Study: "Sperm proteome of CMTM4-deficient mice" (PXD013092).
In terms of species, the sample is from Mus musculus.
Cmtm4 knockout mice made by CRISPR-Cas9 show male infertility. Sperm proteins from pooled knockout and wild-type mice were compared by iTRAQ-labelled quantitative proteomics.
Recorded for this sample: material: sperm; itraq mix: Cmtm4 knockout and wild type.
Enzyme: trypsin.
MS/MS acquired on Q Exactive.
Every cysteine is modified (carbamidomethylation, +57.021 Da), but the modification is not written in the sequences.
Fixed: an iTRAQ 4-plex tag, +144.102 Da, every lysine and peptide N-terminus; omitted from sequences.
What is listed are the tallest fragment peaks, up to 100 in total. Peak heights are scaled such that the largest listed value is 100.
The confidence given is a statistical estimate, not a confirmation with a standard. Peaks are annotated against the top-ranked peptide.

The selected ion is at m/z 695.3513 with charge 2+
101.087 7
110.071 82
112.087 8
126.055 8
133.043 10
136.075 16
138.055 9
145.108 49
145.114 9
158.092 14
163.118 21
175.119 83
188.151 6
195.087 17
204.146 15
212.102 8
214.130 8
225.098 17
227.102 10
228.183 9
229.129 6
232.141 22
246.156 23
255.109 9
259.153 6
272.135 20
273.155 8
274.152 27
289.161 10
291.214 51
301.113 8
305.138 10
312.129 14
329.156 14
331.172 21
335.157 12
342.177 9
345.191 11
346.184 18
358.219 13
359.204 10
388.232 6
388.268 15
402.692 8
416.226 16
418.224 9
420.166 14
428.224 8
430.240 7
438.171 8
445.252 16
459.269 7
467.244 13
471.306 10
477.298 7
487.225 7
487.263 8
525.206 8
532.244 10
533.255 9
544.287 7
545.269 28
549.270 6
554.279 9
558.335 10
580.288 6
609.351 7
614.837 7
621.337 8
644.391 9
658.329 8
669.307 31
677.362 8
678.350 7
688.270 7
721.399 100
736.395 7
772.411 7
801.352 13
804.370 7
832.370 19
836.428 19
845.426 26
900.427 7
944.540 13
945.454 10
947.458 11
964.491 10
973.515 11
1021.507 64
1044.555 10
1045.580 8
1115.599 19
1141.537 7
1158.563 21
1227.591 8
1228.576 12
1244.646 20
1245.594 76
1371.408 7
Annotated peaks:
175.119	y1 +R
289.161	y2 +N
346.184	y3 +G
445.252	y4 +V
558.335	y5 +L
721.399	y6 +Y
836.428	y7 +D
964.491	y8 +Q
1021.507	y9 +G
1158.563	y10 +H
232.141	b1 +S
554.279	b4 +HGQ
669.307	b5 +D
335.157	b5²⁺
832.370	b6 +Y
945.454	b7 +L
158.092	y1-NH3
272.135	y2-NH3
329.156	y3-NH3
428.224	y4-NH3
947.458	y8-NH3
1141.537	y10-NH3
204.146	a1
804.370	a6
195.087	HG internal
301.113	GQD internal
438.171	HGQD internal
110.071	Imm-H
112.087	Imm-R-NH3
136.075	Imm-Y
145.108	whole tag
Proposed peptide: SHGQDYLVGNR, 99%
Mods: only the fixed ones; Chemical formula: C56[13C]3H92N19[15N]O19; Theoretical neutral mass: 1388.6919 Da; Precursor error: -2.7 ppm; Matched intensity: 47%; Bonds covered: 10 of 10; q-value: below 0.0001